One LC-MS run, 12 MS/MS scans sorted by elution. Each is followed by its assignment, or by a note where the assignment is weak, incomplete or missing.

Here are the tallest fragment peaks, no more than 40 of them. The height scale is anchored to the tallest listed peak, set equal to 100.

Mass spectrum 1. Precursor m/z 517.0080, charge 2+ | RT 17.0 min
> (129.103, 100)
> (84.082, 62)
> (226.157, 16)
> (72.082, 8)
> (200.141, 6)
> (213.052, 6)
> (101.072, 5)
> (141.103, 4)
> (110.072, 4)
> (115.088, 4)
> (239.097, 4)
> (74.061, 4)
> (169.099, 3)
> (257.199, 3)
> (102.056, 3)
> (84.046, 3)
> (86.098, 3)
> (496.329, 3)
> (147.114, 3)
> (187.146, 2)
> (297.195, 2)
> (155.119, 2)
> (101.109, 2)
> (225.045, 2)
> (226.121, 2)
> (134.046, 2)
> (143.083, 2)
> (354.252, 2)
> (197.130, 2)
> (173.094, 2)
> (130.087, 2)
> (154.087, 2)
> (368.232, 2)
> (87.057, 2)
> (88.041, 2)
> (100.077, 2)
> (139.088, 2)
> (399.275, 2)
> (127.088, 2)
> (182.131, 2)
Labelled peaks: no ion series assigned
First choice: not identified

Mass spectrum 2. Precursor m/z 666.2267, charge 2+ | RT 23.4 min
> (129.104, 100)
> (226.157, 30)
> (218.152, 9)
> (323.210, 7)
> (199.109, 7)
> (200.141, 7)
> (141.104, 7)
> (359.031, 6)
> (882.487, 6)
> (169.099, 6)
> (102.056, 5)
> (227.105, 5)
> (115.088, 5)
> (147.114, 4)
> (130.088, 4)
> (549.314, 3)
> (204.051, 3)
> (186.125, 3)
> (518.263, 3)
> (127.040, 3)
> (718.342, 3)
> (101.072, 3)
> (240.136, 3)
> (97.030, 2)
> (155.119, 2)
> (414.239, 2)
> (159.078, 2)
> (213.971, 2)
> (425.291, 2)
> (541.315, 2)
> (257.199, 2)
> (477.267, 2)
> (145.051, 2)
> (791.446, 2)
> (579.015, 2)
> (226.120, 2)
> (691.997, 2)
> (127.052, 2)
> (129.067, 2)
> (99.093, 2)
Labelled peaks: no ion series assigned
First choice: unknown

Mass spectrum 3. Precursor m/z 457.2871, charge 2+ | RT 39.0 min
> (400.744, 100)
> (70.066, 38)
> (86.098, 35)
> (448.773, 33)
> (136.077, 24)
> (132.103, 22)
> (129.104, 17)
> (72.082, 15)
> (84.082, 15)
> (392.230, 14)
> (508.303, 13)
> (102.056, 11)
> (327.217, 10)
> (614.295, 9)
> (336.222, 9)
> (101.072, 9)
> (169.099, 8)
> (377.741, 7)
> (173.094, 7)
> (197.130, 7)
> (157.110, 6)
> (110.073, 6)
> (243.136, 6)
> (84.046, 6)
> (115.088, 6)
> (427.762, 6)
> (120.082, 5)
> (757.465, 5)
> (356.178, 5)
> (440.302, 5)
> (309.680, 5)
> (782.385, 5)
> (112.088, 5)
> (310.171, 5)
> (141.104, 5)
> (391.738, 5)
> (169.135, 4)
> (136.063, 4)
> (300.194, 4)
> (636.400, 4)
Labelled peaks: 86.098 -> imm L/I, 448.773 -> parent-NH3++, 132.103 -> y1, 72.082 -> imm V, 102.056 -> imm E, 327.217 -> b6++, 243.136 -> y2-H2O, 84.046 -> imm E-H2O, 757.465 -> y7, 440.302 -> b4, 112.088 -> imm R-NH3, 391.738 -> b7++, 636.400 -> b6-NH3
First choice: RALVGREL [0.90]

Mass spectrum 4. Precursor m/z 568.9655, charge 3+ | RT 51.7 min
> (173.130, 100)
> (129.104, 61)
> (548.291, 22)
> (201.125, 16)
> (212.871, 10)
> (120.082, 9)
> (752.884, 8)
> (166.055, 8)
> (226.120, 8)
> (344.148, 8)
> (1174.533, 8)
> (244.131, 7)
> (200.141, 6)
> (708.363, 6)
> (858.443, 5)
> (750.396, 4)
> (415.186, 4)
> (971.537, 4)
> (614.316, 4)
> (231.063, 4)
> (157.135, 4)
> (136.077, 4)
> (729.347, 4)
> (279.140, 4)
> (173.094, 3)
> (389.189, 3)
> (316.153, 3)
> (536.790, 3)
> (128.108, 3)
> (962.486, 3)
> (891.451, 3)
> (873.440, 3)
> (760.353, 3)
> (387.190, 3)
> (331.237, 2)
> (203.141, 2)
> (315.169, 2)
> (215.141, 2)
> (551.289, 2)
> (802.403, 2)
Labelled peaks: no ion series assigned
First choice: no reliable match

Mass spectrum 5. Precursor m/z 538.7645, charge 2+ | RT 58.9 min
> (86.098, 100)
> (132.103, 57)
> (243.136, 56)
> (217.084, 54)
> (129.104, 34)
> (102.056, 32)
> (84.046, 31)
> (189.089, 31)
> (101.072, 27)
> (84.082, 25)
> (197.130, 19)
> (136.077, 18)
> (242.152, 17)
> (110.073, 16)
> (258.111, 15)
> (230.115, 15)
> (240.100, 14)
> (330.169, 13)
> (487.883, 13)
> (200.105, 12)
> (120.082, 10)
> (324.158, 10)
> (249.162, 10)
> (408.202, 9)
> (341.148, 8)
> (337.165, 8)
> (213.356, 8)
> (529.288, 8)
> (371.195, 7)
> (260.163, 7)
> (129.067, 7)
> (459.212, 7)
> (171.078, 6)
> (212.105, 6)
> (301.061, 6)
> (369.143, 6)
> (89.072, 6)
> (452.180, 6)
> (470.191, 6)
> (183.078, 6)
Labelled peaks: 86.098 -> imm L/I, 132.103 -> y1, 243.136 -> y2-NH3, 217.084 -> b2, 102.056 -> imm E, 84.046 -> imm E-H2O, 189.089 -> a2, 101.072 -> imm Q, 242.152 -> y2-H2O, 258.111 -> internal EQ, 230.115 -> internal TQ, 240.100 -> internal EQ-H2O, 330.169 -> b3, 371.195 -> internal IEQ, 260.163 -> y2, 459.212 -> b4, 212.105 -> internal TQ-H2O
First choice: SEIEQETQL [0.90]

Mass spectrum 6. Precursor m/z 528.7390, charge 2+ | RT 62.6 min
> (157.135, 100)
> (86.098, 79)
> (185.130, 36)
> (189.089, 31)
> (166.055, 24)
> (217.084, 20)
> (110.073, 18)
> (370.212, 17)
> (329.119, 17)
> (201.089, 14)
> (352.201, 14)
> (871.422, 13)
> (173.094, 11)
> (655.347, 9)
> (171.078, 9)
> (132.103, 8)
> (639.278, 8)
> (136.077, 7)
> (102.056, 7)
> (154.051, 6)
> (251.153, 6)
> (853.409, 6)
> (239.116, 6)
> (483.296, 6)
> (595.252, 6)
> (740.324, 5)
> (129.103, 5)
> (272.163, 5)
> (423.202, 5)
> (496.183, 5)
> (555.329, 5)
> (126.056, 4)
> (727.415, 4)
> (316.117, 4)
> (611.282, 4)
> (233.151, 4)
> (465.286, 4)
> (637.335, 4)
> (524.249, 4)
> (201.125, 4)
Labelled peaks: no ion series assigned
First choice: unknown

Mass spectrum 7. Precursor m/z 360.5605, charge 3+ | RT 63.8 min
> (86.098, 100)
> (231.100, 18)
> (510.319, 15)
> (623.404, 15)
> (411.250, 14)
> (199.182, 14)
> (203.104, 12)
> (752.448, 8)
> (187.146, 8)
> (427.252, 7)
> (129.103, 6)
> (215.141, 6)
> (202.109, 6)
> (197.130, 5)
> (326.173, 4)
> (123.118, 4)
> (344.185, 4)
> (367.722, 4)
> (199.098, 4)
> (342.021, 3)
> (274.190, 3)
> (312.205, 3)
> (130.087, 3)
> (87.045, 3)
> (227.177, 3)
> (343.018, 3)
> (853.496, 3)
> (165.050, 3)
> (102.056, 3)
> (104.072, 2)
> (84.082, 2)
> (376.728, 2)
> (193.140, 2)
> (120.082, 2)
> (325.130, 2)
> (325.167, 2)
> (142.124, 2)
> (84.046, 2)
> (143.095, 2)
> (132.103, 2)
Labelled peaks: 86.098 -> imm L/I, 231.100 -> internal TE, 510.319 -> y4, 623.404 -> y5, 199.182 -> a2, 203.104 -> internal TE-CO, 752.448 -> y6, 187.146 -> internal LT-CO, 427.252 -> y7++, 215.141 -> internal LT, 197.130 -> internal LT-H2O, 326.173 -> internal LTE-H2O, 344.185 -> internal LTE, 367.722 -> y6-H2O++, 312.205 -> y5++, 227.177 -> b2, 853.496 -> y7, 102.056 -> imm E, 376.728 -> y6++, 84.046 -> imm E-H2O, 132.103 -> y1
First choice: LLTELHQLI [0.55]

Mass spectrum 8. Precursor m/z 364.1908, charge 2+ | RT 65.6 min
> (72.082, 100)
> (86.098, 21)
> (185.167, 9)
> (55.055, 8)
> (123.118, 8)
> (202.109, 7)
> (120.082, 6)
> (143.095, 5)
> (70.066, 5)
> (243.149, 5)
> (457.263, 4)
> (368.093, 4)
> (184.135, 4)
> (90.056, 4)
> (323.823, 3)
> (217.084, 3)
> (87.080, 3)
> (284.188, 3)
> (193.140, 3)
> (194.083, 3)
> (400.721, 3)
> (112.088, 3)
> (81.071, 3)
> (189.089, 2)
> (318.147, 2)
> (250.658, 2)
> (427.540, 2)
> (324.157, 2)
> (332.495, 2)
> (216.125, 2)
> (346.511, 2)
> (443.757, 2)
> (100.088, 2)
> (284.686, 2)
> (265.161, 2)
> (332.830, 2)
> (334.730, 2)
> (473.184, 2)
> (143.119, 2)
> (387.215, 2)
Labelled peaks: no ion series assigned
First choice: none found

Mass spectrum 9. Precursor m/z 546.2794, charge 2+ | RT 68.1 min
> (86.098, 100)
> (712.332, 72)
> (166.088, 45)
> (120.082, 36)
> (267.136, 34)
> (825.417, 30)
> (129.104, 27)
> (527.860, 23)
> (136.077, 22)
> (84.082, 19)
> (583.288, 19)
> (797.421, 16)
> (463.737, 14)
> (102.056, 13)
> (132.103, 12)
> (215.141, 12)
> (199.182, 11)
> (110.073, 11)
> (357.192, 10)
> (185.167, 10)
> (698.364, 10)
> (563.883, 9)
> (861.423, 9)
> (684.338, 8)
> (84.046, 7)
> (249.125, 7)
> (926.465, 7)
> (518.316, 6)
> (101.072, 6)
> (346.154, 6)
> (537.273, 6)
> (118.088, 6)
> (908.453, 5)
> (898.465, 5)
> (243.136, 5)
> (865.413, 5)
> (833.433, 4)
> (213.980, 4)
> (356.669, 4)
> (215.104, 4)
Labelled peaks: no ion series assigned
First choice: none found

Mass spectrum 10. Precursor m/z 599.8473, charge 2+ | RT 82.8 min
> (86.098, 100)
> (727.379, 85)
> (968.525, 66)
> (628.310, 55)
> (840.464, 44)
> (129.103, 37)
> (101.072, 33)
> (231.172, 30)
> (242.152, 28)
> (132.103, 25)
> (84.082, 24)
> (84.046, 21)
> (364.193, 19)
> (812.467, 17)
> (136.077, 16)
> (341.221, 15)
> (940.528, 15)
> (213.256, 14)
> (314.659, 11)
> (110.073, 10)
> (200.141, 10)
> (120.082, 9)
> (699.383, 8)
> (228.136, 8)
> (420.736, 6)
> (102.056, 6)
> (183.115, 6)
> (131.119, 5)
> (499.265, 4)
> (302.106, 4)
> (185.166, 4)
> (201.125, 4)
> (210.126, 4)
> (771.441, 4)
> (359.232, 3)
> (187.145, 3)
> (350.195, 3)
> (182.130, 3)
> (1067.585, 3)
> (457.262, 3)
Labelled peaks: no ion series assigned
First choice: no peptide assigned

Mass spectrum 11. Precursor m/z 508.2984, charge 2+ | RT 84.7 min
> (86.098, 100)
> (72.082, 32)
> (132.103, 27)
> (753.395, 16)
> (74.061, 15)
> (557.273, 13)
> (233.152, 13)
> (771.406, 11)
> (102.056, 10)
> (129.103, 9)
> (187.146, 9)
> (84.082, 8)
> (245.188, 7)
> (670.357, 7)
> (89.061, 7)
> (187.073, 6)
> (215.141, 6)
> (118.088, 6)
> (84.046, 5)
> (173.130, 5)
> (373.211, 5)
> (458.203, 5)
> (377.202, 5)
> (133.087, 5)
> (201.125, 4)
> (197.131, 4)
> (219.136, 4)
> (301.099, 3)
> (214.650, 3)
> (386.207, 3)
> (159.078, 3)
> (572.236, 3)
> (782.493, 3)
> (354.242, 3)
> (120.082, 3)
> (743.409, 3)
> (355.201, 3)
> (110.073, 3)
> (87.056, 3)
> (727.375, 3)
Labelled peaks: 86.098 -> imm L/I, 72.082 -> imm V, 132.103 -> y1, 753.395 -> b7-H2O, 74.061 -> imm T, 557.273 -> b5, 771.406 -> b7, 102.056 -> imm E, 187.146 -> internal LT-CO, 245.188 -> y2, 670.357 -> b6, 187.073 -> internal EG, 215.141 -> internal LT, 84.046 -> imm E-H2O, 458.203 -> b4, 377.202 -> b7-H2O++, 197.131 -> internal LT-H2O, 386.207 -> b7++, 159.078 -> internal EG-CO, 743.409 -> a7
First choice: REGDVLTLL [0.75] or REGDVITII [0.20]
These differ only by I and L, which have the same mass.

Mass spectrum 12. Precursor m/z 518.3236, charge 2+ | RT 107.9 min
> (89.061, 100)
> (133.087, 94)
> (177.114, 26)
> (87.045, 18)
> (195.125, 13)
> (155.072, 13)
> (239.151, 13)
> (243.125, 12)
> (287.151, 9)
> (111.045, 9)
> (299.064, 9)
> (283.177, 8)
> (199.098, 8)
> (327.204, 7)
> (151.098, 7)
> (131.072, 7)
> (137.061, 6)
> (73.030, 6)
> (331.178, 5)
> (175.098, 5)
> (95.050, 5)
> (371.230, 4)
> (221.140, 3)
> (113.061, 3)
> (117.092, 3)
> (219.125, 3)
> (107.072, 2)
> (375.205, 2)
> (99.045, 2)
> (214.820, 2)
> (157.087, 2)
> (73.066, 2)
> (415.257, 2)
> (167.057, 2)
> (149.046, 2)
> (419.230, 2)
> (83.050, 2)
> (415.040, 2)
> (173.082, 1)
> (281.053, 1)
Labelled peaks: no ion series assigned
First choice: unknown

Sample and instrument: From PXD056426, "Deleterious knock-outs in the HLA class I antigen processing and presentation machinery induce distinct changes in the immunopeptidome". Species sampled: Homo sapiens. HLA-I complexes immunoprecipitated with cross-linked W6/32 antibody from 10^8 cells, C18 desalting, iRT spike-in; Easy-nLC 1200 with 450 mm C18 column, 120 min gradient, Q Exactive HF-X, DDA Top20 and DIA. Sample details: strain: HAP1; material: cultured cells; extract: HLA class I immunopeptides (W6/32 immunoprecipitation). The peptides were analyzed without enzymatic digestion. For these spectra the fragmentation method was HCD.